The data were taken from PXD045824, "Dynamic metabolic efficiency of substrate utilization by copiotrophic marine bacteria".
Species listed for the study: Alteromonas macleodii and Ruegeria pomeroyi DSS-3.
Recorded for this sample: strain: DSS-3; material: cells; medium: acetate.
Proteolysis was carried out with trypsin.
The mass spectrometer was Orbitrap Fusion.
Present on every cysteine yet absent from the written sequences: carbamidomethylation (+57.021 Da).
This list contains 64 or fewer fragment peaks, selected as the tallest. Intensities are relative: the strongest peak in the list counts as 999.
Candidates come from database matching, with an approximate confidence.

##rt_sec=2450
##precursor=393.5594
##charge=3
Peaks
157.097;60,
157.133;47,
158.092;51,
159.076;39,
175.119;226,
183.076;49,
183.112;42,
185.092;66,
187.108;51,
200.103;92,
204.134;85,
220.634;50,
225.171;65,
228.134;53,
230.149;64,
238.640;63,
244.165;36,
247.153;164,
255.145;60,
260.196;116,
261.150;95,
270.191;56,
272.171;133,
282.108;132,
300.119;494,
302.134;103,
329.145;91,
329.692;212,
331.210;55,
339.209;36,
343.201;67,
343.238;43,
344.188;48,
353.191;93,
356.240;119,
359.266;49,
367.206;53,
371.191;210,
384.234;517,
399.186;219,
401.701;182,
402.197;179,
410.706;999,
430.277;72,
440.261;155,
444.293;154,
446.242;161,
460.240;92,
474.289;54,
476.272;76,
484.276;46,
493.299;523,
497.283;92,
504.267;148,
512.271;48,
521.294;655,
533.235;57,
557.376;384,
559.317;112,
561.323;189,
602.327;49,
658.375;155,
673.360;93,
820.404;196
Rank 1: RLNHPSDVLK
Assignment confidence: secure, 99%
Formula: C51H87N17O15; Calculated monoisotopic mass: 1177.6568 Da; Share of listed intensity explained: 66%; Bond coverage: 7 of 9; From protein: Polyribonucleotide nucleotidyltransferase (pnp, Q5LN23); Residues: 661-670; Order taken from the database: R1-L2, L9-K10
Interpreted peaks:
ion	m/z
PS-CO internal	157.097
PS internal	185.092
LN internal	228.134
y2+	260.196
b4++	261.150
b2+	270.191
PSD-H2O internal	282.108
PSD internal	300.119
SDV internal	302.134
y6++	329.692
b6-H2O++	344.188
b6++	353.191
a3+	356.240
y3+	359.266
b3-NH3+	367.206
b3+	384.234
PSDV internal	399.186
b7-H2O++	401.701
b7-NH3++	402.197
b7++	410.706
y8-H2O++	446.242
b8++	460.240
y4+	474.289
a4+	493.299
b4-NH3+	504.267
PSDVL internal	512.271
b4+	521.294
y5+	561.323
y6+	658.375
b7+	820.404